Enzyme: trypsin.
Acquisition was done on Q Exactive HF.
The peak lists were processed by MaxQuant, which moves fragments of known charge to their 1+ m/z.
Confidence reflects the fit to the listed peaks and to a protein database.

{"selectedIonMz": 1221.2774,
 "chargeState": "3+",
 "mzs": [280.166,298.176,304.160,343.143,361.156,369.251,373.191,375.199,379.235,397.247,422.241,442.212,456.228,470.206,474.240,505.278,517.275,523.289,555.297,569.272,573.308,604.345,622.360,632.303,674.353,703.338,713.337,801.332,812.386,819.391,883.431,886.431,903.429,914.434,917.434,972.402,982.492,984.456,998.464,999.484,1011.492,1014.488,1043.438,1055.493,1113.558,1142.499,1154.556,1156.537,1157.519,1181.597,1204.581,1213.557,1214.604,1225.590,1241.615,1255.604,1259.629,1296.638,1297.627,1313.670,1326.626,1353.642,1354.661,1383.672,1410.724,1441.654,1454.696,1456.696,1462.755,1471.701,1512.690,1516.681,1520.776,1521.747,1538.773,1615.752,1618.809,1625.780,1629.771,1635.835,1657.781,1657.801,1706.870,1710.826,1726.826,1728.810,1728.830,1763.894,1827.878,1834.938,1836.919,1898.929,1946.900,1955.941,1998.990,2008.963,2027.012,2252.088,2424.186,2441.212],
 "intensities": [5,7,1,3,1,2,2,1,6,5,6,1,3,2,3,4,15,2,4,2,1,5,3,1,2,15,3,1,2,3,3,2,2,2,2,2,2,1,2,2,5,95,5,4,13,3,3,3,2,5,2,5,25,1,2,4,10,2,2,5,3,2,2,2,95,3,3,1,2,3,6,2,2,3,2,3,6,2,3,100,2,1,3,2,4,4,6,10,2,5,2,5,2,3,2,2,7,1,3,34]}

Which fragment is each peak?
280.166: PVT-H2O internal; 298.176: PVT internal; 304.160: y2+; 343.143: VC[+57.0215]T-H2O internal; 361.156: VC[+57.0215]T internal; 373.191: b3+; 375.199: y3+; 397.247: PVTV internal; 422.241: PQPV internal; 456.228: b4-H2O+; 470.206: PDWA internal; 474.240: b4+; 517.275: y5+; 523.289: PQPVT internal; 555.297: b5-H2O+; 569.272: PDWAV internal; 573.308: b5+; 622.360: PQPVTV internal; 632.303: y6+; 674.353: b6+; 703.338: y7+; 801.332: y8-NH3+; 903.429: b9+; 917.434: y9+; 999.484: b10-NH3+; 1014.488: y10+; 1113.558: y11+; 1214.604: y12+; 1241.615: b12-H2O+; 1259.629: b12+; 1296.638: y13-NH3+; 1313.670: y13+; 1410.724: y14+; 1454.696: b14-NH3+; 1471.701: b14+; 1520.776: y15-H2O+; 1521.747: y15-NH3+; 1538.773: y15+; 1618.809: y16-NH3+; 1635.835: y16+; 1657.781: b15+; 1706.870: y17+; 1710.826: b16-H2O+; 1728.830: b16+; 1763.894: y18+; 1827.878: b17+; 1834.938: y19+; 1898.929: b18+; 1955.941: b19+; 1998.990: a20+; 2008.963: b20-H2O+; 2027.012: b20+; 2252.088: b22+

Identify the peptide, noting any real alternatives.
IVC[+57.0215]TVTGN[+0.9840]GLKDPDWAVAGAPQPVTVPVDADAAAER
Assignment confidence: strong

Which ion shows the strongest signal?
Peak m/z 1635.835 -> y16+: the last 16 residues (PQPVTVPVDADAAAER), charge 1+.

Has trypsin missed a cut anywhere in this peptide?
The peptide has 1, after K11.

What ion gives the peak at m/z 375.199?
The peak at m/z 375.199 comes from y3+, that is, the last 3 residues (AER), charge 1+.

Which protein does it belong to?
Threonine synthase (thrC2, A0ABY3YYI6), residues 319 to 354.